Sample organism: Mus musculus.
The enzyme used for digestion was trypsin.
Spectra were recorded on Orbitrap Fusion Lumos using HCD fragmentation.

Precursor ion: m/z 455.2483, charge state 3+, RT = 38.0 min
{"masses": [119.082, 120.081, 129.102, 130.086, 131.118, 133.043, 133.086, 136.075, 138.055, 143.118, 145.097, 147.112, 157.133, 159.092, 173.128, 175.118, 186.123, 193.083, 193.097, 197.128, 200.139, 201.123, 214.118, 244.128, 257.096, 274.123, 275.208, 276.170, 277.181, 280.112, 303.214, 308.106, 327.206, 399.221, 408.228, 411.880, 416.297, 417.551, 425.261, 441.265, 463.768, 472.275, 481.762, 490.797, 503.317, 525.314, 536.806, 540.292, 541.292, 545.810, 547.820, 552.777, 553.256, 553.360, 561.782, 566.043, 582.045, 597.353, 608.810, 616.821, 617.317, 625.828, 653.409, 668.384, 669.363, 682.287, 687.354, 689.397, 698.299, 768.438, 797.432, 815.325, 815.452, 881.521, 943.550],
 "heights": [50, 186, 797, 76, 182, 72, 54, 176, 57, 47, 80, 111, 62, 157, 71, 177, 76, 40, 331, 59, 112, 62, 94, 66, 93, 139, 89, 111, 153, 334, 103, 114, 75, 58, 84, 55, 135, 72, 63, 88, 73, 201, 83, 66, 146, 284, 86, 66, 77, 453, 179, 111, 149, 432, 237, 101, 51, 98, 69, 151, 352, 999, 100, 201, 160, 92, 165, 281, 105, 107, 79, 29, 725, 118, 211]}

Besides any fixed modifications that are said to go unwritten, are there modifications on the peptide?
Reportable modification: yes; carbamidomethylation on C2.

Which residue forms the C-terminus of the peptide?
K, that is, lysine.

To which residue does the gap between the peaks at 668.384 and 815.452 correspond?
With a residue mass of 147.068, phenylalanine (F) matches the gap of 147.068.

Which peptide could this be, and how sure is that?
IC(+57.02)FKFDHLRK
Match probability: 0.99
Other possibilities: none found

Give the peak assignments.
147.112 (y1); 303.214 (y2); 416.297 (y3); 553.360 (y4); 277.181 (y4 2+); 668.384 (y5); 815.452 (y6); 408.228 (y6 2+); 943.550 (y7); 472.275 (y7 2+); 545.810 (y8 2+); 625.828 (y9 2+); 417.551 (y9 3+); 274.123 (b2); 129.102 (y1-H2O); 130.086 (y1-NH3); 200.139 (y3-NH3 2+); 797.432 (y6-H2O); 399.221 (y6-H2O 2+); 463.768 (y7-NH3 2+); 536.806 (y8-H2O 2+); 616.821 (y9-H2O 2+); 617.317 (y9-NH3 2+); 276.170 (int FK); 280.112 (int C(+57.02)F-CO); 308.106 (int C(+57.02)F); 120.081 (F immonium); 133.043 (C(cam) immonium)